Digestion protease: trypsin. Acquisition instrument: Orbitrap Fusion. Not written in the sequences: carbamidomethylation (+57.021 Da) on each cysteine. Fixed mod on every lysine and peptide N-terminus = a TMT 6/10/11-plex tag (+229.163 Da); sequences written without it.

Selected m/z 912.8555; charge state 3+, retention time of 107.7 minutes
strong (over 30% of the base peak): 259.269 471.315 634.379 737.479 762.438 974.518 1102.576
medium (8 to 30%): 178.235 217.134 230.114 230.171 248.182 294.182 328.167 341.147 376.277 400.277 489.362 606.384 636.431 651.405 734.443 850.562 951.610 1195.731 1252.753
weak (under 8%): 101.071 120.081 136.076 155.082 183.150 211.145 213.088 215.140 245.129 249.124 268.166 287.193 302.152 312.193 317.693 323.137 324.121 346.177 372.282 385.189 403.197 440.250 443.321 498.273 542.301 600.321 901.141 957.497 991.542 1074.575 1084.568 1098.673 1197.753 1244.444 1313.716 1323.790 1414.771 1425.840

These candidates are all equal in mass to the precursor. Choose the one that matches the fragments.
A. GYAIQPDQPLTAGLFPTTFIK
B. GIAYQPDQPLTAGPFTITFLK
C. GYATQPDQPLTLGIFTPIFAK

Choice B, GIAYQPDQPLTAGPFTITFLK.

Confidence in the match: 90%
Matched peaks: 101.071 [Imm-Q], 120.081 [Imm-F], 136.076 [Imm-Y], 155.082 [int(GP)], 183.150 [int(PL-CO)], 211.145 [int(PL)], 213.088 [int(PD)], 215.140 [int(LT)], 217.134 [int(PF-CO)], 230.114 [int(TAG)], 230.171 [intact tag], 245.129 [int(PF)], 249.124 [int(FT)], 287.193 [b_1], 294.182 [int(PLT-H2O)], 302.152 [int(GPF)], 312.193 [int(PLT)], 328.167 [int(PFT-H2O)], 341.147 [int(QPD)], 346.177 [int(PFT)], 372.282 [a_2], 376.277 [y_1], 400.277 [b_2], 403.197 [int(GPFT)], 440.250 [int(QPLT)], 443.321 [a_3], 471.315 [b_3], 489.362 [y_2], 606.384 [a_4], 634.379 [b_4], 636.431 [y_3], 734.443 [a_5], 737.479 [y_4], 762.438 [b_5], 850.562 [y_5], 951.610 [y_6], 957.497 [b_7-NH3], 974.518 [b_7], 1074.575 [a_8], 1084.568 [b_8-H2O], 1098.673 [y_7], 1102.576 [b_8], 1195.731 [y_8], 1252.753 [y_9], 1323.790 [y_10]